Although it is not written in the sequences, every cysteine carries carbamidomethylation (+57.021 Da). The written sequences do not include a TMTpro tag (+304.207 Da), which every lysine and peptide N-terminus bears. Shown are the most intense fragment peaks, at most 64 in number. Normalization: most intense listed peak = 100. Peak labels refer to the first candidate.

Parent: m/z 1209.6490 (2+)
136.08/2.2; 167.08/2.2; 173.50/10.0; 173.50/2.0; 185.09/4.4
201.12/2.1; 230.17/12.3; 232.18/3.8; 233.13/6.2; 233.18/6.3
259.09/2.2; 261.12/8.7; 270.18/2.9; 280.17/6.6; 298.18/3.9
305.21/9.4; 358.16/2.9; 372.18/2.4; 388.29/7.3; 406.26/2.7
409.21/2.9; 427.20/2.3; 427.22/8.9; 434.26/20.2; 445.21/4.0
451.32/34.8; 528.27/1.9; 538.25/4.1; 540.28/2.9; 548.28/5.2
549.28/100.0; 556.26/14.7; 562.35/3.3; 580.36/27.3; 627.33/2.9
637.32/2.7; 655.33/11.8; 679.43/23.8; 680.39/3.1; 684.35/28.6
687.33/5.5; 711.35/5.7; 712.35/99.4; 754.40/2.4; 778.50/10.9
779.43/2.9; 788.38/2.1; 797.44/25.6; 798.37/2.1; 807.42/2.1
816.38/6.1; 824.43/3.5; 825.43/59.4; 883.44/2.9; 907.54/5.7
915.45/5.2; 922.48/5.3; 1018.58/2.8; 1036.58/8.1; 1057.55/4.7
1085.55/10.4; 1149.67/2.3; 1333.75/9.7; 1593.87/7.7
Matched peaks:
imm. Y	136.08
int PS-H2O	167.08
int PS	185.09
int SI	201.12
int PY-CO	233.13
int EE	259.09
int PY	261.12
int PSI-H2O	280.17
int PSI	298.18
intact tag	305.21
int EEV	358.16
int IEE	372.18
a(1)	406.26
int PSIE	427.22
b(1)	434.26
int PYPS	445.21
y(1)	451.32
b(2)	549.28
int PSIEE	556.26
y(2)-H2O	562.35
y(2)	580.36
int PSIEEV	655.33
y(3)	679.43
a(3)	684.35
int PYPSIE	687.33
b(3)	712.35
y(4)	778.50
y(11) 2+	797.44
b(4)-H2O	807.42
b(4)	825.43
y(5)	907.54
b(5)	922.48
y(6)-H2O	1018.58
y(6)	1036.58
a(6)	1057.55
b(6)	1085.55
y(7)	1149.67
y(9)	1333.75
y(11)	1593.87
Proposed peptide: EDYIPYPSIEEVVEK
Confidence: high
Elemental formula: C99[13C]14H174N18[15N]4O35; Mass error: -1.2 ppm; Intensity explained: 85%; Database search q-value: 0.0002; Organism: Rattus norvegicus; Stretches of unproven order: P7-S8

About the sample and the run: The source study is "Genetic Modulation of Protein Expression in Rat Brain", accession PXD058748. Source organism: Rattus norvegicus. Sample conditions: material: whole brain. Digested with trypsin. MS2 spectra: HCD, acquired on Orbitrap Fusion.